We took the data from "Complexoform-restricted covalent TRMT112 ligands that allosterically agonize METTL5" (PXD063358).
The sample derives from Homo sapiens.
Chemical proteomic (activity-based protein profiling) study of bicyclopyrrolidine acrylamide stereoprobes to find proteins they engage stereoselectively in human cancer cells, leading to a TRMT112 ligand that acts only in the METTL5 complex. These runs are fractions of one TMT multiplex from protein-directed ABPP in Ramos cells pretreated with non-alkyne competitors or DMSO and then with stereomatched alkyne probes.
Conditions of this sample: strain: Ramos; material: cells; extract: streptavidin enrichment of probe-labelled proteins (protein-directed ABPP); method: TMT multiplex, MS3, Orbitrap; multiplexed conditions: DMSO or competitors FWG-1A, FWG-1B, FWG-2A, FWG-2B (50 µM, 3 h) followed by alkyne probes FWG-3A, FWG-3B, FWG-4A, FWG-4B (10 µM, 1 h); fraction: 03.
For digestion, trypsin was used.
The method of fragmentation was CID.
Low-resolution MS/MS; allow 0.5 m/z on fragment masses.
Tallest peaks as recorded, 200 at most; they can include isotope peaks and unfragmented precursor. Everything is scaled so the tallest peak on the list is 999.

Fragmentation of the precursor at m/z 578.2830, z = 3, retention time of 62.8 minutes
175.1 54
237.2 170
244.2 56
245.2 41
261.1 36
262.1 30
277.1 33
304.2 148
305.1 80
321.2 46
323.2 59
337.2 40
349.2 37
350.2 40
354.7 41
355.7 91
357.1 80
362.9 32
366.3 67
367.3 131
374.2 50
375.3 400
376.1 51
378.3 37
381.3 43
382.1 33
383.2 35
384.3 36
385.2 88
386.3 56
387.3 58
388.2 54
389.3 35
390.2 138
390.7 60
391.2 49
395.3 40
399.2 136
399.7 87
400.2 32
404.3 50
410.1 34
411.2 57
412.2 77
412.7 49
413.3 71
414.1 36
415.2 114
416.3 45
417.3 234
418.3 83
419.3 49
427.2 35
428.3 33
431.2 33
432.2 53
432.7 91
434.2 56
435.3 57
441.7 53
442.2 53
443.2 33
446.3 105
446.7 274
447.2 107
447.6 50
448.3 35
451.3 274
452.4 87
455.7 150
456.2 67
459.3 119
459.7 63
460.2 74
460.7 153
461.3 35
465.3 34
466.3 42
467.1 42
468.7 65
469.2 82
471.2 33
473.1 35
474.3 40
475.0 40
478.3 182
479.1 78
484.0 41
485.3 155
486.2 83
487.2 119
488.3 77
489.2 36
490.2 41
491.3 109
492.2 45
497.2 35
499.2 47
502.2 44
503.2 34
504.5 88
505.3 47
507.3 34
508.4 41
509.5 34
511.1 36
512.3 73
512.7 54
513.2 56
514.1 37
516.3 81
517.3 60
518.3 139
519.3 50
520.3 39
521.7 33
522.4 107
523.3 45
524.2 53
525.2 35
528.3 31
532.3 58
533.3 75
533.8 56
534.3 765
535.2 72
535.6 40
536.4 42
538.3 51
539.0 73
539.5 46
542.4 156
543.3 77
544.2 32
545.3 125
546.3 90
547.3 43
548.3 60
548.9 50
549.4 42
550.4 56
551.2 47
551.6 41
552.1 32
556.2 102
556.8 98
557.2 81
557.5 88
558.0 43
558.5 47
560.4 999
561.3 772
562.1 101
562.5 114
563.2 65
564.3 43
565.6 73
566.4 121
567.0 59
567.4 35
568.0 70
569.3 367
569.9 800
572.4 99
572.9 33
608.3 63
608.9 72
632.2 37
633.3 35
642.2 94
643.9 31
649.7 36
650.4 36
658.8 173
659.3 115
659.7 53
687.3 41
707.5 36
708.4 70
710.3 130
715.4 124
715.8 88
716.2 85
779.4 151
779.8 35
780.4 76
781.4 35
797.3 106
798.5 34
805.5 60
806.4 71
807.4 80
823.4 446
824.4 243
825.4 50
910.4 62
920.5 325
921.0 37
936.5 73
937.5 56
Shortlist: {"[TMTpro]-EM[Oxidation]ESIDQYIER": 0.90}
Theoretical neutral mass: 1731.8310 Da
Protein: Nucleolar and spindle-associated protein 1 (NUSAP1, Q9BXS6)
Location: 195-205
Species: Homo sapiens
Observed mass: 1731.827 Da
Order not shown by the fragments: M2-E3, Q7-Y8
Ion assignments:
ion	m/z
y1	175.1
y2	304.2
y3	417.3
y3+i	418.3
b1	434.2
b5(2+)	455.7
b8(2+)	658.8
y5	708.4
b3	710.3
b9(2+)	715.4
b4-18	779.4
b4	797.3
b4+i	798.5
y6	823.4
y6+i	824.4
b5	910.4